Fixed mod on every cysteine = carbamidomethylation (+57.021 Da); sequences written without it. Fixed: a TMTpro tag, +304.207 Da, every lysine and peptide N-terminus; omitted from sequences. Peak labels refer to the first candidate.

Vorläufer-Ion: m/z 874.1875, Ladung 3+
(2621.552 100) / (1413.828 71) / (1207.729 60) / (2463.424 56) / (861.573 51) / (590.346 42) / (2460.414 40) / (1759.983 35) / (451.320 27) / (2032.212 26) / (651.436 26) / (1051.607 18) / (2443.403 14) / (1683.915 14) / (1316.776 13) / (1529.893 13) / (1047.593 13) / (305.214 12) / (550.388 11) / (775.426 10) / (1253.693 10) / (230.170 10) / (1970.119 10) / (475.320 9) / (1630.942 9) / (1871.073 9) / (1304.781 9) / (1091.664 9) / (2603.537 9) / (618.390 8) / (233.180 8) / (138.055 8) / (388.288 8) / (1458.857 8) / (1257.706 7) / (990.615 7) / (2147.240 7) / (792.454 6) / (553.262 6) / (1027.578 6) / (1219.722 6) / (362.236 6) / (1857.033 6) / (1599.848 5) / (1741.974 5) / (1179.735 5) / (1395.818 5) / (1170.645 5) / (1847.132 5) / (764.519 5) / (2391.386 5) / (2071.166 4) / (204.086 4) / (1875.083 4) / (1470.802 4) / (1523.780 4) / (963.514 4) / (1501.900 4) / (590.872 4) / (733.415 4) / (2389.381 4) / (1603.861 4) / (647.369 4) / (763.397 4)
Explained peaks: y1 +K = 451.32; y2 +V = 550.39; y3 +T = 651.44; y4 +I = 764.52; y5 +P = 861.57; y6 +E = 990.62; y7 +T = 1091.66; y9 +GA = 1219.72; y10 +P = 1316.78; y11 +P = 1413.83; b1 +G = 362.24; b2 +L = 475.32; b3 +N[Deamidated] = 590.35; b4 +G = 647.37; b5 +Q = 775.43; b6 +K = 1207.73; b7 +P = 1304.78; b9 +PG = 1458.86; b10 +A = 1529.89; b11 +T = 1630.94; b12 +E = 1759.98; b13 +P = 1857.03; b14 +I = 1970.12; b15 +T = 2071.17; y11-H2O = 1395.82; b12-H2O = 1741.97; b15-NH3++ = 1027.58; a6 = 1179.74; a10 = 1501.90; int. PPGATE = 553.26; int. GQK = 618.39; int. N[Deamidated]GQK = 733.42; cleaved tag = 305.21
Proposed peptide: GLN[Deamidated]GQKPPGATEPITVK
Confidence: near certain
Other possibilities: none
Error: -0.4 ppm | Bonds covered: 16 of 16 | Stretches of unproven order: none

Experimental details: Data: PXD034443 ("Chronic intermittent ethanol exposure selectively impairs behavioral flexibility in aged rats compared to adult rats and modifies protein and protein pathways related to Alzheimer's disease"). The sample material stems from Rattus norvegicus. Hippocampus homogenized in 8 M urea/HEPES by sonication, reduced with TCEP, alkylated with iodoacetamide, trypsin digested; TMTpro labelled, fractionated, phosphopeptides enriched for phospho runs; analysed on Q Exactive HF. Conditions of this sample: material: hippocampus; time: aged (70 weeks old at start); tmt mix: ethanol gavage and water gavage rats; fraction: 6. The protease used was trypsin. Spectra from Q Exactive HF.